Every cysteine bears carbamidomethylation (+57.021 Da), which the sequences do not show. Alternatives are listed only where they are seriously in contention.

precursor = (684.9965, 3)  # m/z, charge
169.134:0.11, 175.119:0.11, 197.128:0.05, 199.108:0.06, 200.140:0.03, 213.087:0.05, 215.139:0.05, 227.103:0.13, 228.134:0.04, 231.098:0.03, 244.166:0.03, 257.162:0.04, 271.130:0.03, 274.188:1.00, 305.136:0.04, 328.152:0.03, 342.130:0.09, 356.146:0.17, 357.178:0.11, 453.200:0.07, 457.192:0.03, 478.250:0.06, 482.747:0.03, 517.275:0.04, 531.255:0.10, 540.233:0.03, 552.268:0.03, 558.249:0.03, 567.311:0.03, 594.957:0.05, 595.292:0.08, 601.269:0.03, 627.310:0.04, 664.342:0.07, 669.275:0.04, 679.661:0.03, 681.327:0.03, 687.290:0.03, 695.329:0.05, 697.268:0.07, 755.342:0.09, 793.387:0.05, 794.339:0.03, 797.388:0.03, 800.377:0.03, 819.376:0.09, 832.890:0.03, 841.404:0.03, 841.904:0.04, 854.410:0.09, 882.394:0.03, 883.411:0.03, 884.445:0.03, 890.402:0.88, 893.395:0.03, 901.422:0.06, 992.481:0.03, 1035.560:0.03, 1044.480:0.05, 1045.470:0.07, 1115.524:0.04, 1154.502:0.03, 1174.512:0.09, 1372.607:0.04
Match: (+27.99)-LEAREYRDAQEFGADVR
Match confidence: probable, 85%
Close rivals: none
Modifications: formylation on the N-terminus | Molecular formula: C87H133N27O31 | Calculated mass: 2051.9661 Da | Precursor mass error: +0.8 ppm | Matched intensity: 54% | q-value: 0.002 | Taxon: Homo sapiens | Observed mass: 2051.968 Da
Peak annotations:
  175.119 y1
  274.188 y2
  517.275 y5
  664.342 y6
  793.387 y7
  992.481 y9
  594.957 y15+++
  271.130 b2
  627.310 b5
  531.255 b8++
  695.329 b11++
  832.890 b14++
  890.402 b15++
  257.162 y2-NH3
  883.411 y15-NH3++
  1044.480 b8-NH3
  1115.524 b9-NH3
  1372.607 b11-NH3
  595.292 y15+++ M+1

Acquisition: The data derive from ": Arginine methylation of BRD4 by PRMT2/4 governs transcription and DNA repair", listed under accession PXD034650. The sample comes from Homo sapiens. Proteins were digested with trypsin. Note that the data were acquired on Orbitrap Fusion Lumos with HCD fragmentation.